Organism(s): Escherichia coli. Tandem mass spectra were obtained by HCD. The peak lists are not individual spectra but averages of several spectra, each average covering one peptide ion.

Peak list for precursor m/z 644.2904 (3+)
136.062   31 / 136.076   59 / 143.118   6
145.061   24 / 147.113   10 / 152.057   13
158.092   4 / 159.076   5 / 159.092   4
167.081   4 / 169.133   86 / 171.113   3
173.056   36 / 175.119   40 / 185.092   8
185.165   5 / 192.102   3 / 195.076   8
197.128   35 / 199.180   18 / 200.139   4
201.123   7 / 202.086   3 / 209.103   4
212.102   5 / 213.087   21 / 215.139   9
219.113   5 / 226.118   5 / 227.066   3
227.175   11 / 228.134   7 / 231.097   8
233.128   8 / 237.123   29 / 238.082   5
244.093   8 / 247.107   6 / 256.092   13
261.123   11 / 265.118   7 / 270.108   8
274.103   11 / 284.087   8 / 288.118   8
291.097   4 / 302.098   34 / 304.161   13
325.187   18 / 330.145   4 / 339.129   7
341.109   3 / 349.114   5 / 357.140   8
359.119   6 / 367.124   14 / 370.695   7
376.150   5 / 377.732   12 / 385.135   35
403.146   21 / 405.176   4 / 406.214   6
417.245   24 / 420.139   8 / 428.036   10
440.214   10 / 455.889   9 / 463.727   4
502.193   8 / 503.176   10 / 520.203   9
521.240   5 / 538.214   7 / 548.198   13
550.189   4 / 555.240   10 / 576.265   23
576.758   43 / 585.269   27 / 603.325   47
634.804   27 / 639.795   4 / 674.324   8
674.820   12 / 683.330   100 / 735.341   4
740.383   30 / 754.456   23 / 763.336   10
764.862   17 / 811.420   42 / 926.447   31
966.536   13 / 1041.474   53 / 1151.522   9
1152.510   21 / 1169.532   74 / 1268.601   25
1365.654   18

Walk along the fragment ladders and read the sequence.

The precursor, m/z 644.2904 with charge state 3+, has neutral mass 1929.849 Da.

Start at 19.018 (water plus a proton) and follow the y series from the C-terminus:
y1 175.119: +156.101 = R
y2 304.161: +129.042 = E
y3 417.245: +113.084 = L/I
y4 603.325: +186.080 = W
y5 740.383: +137.058 = H
y6 811.420: +71.037 = A
y7 926.447: +115.027 = D
y8 1041.474: +115.027 = D
y9 1169.532: +128.058 = Q
y10 1268.601: +99.069 = V
y11 1365.654: +97.053 = P
Whole peptide (MH+) minus the last y ion: 565.20 = unidentified residues

Start at 1.007 (a proton) and follow the b series from the N-terminus:
b2 173.056: +172.049 = perhaps D + G (order unknown)
b3 302.098: +129.042 = E
b4 403.146: +101.048 = T

From b 403.146, y 1365.654 and the neutral mass: 163.06 = Y

Combined: [172.049]ETYPVQDDAHWLER. These steps give only the mass of each gap. Any L could be I.

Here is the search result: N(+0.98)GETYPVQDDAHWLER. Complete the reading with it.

N(+0.98)G accounts for the 172.049 gap (calc. 172.048).
Its calculated mass is 1929.849 Da, and the precursor gives 1929.849.

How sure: 99%
Annotated peaks: 136.076: Y immonium, 145.061: a_2, 158.092: y_1-NH3, 159.092: W immonium, 169.133: int PV-CO, 173.056: b_2, 175.119: y_1, 197.128: int PV, 200.139: int VQ-CO, 209.103: int AH, 213.087: int ET-H2O, 228.134: int VQ, 231.097: int ET, 233.128: int YP-CO, 237.123: int TY-CO, 244.093: int QD, 247.107: int TY-H2O, 261.123: int YP, 265.118: int TY, 270.108: int GET-H2O, 274.103: a_3, 284.087: b_3-H2O, 288.118: int GET, 302.098: b_3, 304.161: y_2, 325.187: int PVQ, 359.119: int QDD, 370.695: y_5^2, 385.135: b_4-H2O, 403.146: b_4, 406.214: y_6^2, 417.245: y_3, 440.214: int PVQD, 463.727: y_7^2, 521.240: y_8^2, 548.198: b_5-H2O, 555.240: int PVQDD, 576.265: y_9-H2O^2, 576.758: y_9-NH3^2, 585.269: y_9^2, 603.325: y_4, 634.804: y_10^2, 674.324: y_11-H2O^2, 674.820: y_11-NH3^2, 683.330: y_11^2, 740.383: y_5, 764.862: y_12^2, 811.420: y_6, 926.447: y_7, 1041.474: y_8, 1151.522: y_9-H2O, 1152.510: y_9-NH3, 1169.532: y_9, 1268.601: y_10, 1365.654: y_11